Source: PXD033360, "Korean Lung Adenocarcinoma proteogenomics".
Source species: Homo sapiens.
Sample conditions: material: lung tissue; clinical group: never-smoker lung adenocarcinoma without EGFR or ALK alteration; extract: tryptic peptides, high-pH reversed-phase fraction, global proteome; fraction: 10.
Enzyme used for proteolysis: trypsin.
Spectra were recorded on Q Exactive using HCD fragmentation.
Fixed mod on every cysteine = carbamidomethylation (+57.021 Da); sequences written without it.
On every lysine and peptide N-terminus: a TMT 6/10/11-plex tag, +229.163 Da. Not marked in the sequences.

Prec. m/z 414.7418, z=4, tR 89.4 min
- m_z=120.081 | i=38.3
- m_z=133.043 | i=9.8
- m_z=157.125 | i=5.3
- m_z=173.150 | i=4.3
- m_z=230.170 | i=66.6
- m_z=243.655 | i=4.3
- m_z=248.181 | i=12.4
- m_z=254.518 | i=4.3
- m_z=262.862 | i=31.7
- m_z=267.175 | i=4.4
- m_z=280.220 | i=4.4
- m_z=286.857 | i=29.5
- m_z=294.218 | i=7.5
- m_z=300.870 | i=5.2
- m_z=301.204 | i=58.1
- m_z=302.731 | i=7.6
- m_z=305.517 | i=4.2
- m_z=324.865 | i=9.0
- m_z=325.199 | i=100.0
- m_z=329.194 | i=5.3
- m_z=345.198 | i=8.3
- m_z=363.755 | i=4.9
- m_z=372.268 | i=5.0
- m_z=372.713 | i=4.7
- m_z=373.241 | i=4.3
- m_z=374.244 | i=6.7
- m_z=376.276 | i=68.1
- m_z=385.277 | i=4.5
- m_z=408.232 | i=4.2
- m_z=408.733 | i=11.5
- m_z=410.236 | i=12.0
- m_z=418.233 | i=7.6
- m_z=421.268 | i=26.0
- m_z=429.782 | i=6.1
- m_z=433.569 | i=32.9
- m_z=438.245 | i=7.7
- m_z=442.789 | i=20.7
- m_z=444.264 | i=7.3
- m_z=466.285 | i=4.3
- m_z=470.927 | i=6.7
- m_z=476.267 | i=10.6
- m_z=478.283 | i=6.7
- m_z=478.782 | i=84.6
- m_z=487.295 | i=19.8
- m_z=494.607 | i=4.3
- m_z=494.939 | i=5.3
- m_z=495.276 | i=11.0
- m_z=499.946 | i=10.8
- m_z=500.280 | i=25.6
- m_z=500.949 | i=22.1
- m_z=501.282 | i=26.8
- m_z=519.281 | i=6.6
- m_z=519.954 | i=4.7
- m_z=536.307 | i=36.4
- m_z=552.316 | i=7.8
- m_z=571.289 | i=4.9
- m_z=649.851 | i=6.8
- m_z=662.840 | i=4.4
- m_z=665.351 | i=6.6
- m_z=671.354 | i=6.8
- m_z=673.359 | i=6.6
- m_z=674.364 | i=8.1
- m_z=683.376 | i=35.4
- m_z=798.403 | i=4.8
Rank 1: KRDDFCK
Chance of being right: 95%
Modified residues: only the fixed ones | Formula: C64[13C]12H125N16[15N]3O19S | Calculated monoisotopic mass: 1654.9433 Da | Precursor error: -3.2 ppm | Backbone bonds with an ion: 6 of 6 | Precursor neutral mass: 1654.938 Da | Residues the ladder does not order: none
Matched peaks:
- m_z=120.081 | i=38.3 | ann=immonium F
- m_z=133.043 | i=9.8 | ann=immonium C(cam)
- m_z=157.125 | i=5.3 | ann=none
- m_z=173.150 | i=4.3 | ann=none
- m_z=230.170 | i=66.6 | ann=whole tag
- m_z=243.655 | i=4.3 | ann=none
- m_z=248.181 | i=12.4 | ann=none
- m_z=254.518 | i=4.3 | ann=none
- m_z=262.862 | i=31.7 | ann=none
- m_z=267.175 | i=4.4 | ann=none
- m_z=280.220 | i=4.4 | ann=none
- m_z=286.857 | i=29.5 | ann=b3^3
- m_z=294.218 | i=7.5 | ann=b1^2
- m_z=300.870 | i=5.2 | ann=none
- m_z=301.204 | i=58.1 | ann=none
- m_z=302.731 | i=7.6 | ann=none
- m_z=305.517 | i=4.2 | ann=none
- m_z=324.865 | i=9.0 | ann=none
- m_z=325.199 | i=100.0 | ann=b4^3
- m_z=329.194 | i=5.3 | ann=none
- m_z=345.198 | i=8.3 | ann=none
- m_z=363.755 | i=4.9 | ann=b2-NH3^2
- m_z=372.268 | i=5.0 | ann=b2^2
- m_z=372.713 | i=4.7 | ann=none
- m_z=373.241 | i=4.3 | ann=none
- m_z=374.244 | i=6.7 | ann=none
- m_z=376.276 | i=68.1 | ann=y1
- m_z=385.277 | i=4.5 | ann=none
- m_z=408.232 | i=4.2 | ann=none
- m_z=408.733 | i=11.5 | ann=none
- m_z=410.236 | i=12.0 | ann=p-H2O^4
- m_z=418.233 | i=7.6 | ann=none
- m_z=421.268 | i=26.0 | ann=b3-NH3^2
- m_z=429.782 | i=6.1 | ann=b3^2
- m_z=433.569 | i=32.9 | ann=none
- m_z=438.245 | i=7.7 | ann=none
- m_z=442.789 | i=20.7 | ann=none
- m_z=444.264 | i=7.3 | ann=none
- m_z=466.285 | i=4.3 | ann=none
- m_z=470.927 | i=6.7 | ann=none
- m_z=476.267 | i=10.6 | ann=none
- m_z=478.283 | i=6.7 | ann=none
- m_z=478.782 | i=84.6 | ann=b4-NH3^2
- m_z=487.295 | i=19.8 | ann=b4^2
- m_z=494.607 | i=4.3 | ann=none
- m_z=494.939 | i=5.3 | ann=none
- m_z=495.276 | i=11.0 | ann=none
- m_z=499.946 | i=10.8 | ann=none
- m_z=500.280 | i=25.6 | ann=none
- m_z=500.949 | i=22.1 | ann=none
- m_z=501.282 | i=26.8 | ann=none
- m_z=519.281 | i=6.6 | ann=y2-NH3
- m_z=519.954 | i=4.7 | ann=none
- m_z=536.307 | i=36.4 | ann=y2
- m_z=552.316 | i=7.8 | ann=b5-NH3^2
- m_z=571.289 | i=4.9 | ann=none
- m_z=649.851 | i=6.8 | ann=none
- m_z=662.840 | i=4.4 | ann=none
- m_z=665.351 | i=6.6 | ann=none
- m_z=671.354 | i=6.8 | ann=none
- m_z=673.359 | i=6.6 | ann=none
- m_z=674.364 | i=8.1 | ann=none
- m_z=683.376 | i=35.4 | ann=y3
- m_z=798.403 | i=4.8 | ann=y4